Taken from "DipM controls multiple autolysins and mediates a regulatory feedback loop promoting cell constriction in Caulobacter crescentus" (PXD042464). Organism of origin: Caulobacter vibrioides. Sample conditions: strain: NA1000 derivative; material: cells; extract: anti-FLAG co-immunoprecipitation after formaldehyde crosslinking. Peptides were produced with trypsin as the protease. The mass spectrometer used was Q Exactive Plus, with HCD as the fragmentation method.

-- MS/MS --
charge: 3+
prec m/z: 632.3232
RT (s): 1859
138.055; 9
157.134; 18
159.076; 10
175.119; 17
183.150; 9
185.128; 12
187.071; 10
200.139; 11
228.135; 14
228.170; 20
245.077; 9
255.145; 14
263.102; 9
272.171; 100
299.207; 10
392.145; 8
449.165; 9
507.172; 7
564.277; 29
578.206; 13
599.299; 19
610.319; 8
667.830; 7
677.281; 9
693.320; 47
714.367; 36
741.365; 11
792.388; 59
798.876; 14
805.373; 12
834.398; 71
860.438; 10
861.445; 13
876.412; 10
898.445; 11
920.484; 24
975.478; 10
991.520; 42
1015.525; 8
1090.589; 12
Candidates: {"VKADFDEVAKVEYEPR": "very strong"}
PTMs: none | Chemical formula: C85H131N21O28 | Bond coverage: 14 of 15 | From protein: Translation initiation factor IF-3 (infC, B8H312) | Organism: Caulobacter vibrioides | Order taken from the database: Y13-E14
Peak identities: y(2) at 272.171 | y(14)++ at 834.398 | y(6) at 792.388 | y(5) at 693.320 | y(8) at 991.520 | y(4) at 564.277 | y(7) at 920.484 | b(2) at 228.170 | y(15)+++ at 599.299 | y(1) at 175.119 | y(13)++ at 798.876 | y(2)-NH3 at 255.145 | y(9) at 1090.589 | b(7) at 805.373 | y(12)++ at 741.365 | y(15)++ at 898.445 | KA internal at 200.139 | AD internal at 187.071 | AD-CO internal at 159.076 | b(9) at 975.478 | b(3) at 299.207 | DF internal at 263.102 | DE internal at 245.077 | ADFD internal at 449.165 | FDE internal at 392.145 | y(10)++ at 610.319 | y(11)++ at 667.830 | DFDE internal at 507.172